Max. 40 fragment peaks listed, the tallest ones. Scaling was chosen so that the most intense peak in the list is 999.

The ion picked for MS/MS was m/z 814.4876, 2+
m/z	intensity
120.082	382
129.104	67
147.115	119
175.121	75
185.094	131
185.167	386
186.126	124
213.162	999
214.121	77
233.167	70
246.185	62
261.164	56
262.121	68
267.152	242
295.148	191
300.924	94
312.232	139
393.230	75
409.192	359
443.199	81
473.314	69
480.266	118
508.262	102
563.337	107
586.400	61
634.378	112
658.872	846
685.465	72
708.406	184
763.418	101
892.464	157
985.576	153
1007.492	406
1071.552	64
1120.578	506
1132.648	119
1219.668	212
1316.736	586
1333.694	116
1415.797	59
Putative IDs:
- IVVPSFGNEVINLVK, 0.99
Modified residues: none | Elemental formula: C76H126N18O21 | Calculated monoisotopic mass: 1626.9345 Da | Precursor mass error: +16.1 ppm | Backbone bonds with an ion: 9 of 14 | Observed mass: 1626.961 Da | Residues the ladder does not order: I1-V2, P4-S5, G7-E9, N12-L13
Peak identities: F immonium 120.082, y1-18 129.104, y1 147.115, PS internal 185.094, a2 185.167, b2 213.162, y2 246.185, b3 312.232, y4 473.314, y5 586.400, y12^2 658.872, y6 685.465, y13^2 708.406, y9 985.576, y10 1132.648, y12 1316.736, y13 1415.797
Probably co-isolated: FFNVLDEEAGLAFR (2+), giving y1 175.121, b2 295.148, y3 393.230, b3 409.192, b4 508.262, y5 563.337, y6 634.378, y7 763.418, y8 892.464, y9 1007.492, y10 1120.578, y12 1333.694

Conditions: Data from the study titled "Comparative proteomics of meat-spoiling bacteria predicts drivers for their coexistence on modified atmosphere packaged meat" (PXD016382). Protein cleavage by trypsin. MS/MS on Q Exactive HF-X, fragmentation by HCD.